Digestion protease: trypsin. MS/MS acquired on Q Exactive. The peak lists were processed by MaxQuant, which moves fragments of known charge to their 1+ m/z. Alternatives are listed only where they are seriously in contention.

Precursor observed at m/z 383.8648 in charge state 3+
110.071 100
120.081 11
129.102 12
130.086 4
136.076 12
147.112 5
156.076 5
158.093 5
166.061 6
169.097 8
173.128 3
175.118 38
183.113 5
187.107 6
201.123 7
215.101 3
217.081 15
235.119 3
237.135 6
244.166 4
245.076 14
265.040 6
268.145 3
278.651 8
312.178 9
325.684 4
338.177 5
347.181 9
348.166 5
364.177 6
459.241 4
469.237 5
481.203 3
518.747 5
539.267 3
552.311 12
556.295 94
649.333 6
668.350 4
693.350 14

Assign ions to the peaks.
175.118 (y1 +R), 312.178 (y2 +H), 459.241 (y3 +F), 556.295 (y4 +P), 278.651 (y4^2+), 693.350 (y5 +H), 347.181 (y5^2+), 215.101 (b2 +VD), 158.093 (y1-NH3), 539.267 (y4-NH3), 187.107 (a2), 217.081 (internal-DE-CO), 235.119 (internal-HP), 245.076 (internal-DE), 110.071 (Imm-H), 120.081 (Imm-F)

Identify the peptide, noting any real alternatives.
VDELHPFHR [99%]

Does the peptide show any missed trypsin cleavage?
No missed cleavages.

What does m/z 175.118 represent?
The peak at m/z 175.118 belongs to y1, i.e. the last residue (R), charge 1+.

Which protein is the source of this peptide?
Nucleolar GTP-binding protein 1 (DASC09_033460, A0AAV5QN12, Saccharomycopsis crataegensis), residues 71 to 79.